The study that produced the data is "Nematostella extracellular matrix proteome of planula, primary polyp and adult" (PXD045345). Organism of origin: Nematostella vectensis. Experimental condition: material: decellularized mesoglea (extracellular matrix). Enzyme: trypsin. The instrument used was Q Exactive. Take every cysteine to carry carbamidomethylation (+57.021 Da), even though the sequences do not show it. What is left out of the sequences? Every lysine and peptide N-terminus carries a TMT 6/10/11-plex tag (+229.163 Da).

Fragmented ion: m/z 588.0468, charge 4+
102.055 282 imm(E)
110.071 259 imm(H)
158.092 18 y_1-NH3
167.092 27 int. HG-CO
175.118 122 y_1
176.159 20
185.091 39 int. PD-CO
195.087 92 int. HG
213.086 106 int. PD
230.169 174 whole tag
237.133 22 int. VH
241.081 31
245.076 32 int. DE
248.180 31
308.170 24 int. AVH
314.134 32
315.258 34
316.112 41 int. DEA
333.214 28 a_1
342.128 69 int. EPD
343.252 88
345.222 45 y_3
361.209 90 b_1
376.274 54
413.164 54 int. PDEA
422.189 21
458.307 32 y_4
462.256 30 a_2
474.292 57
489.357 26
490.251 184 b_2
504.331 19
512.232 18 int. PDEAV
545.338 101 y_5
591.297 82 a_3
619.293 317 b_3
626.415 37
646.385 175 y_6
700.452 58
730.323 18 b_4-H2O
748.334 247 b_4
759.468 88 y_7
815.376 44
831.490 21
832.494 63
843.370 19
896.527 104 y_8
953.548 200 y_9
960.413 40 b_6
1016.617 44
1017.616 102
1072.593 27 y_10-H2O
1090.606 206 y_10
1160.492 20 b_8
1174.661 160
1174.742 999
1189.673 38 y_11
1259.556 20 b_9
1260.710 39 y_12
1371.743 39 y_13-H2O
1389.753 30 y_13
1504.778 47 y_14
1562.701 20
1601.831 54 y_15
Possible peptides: {"MEEEPDEAVHGHITSLAVR": "confident"}
Chemical formula: C97[13C]4H162N27[15N]O34S | Mass error: -2.2 ppm | Residues the ladder does not order: A17-V18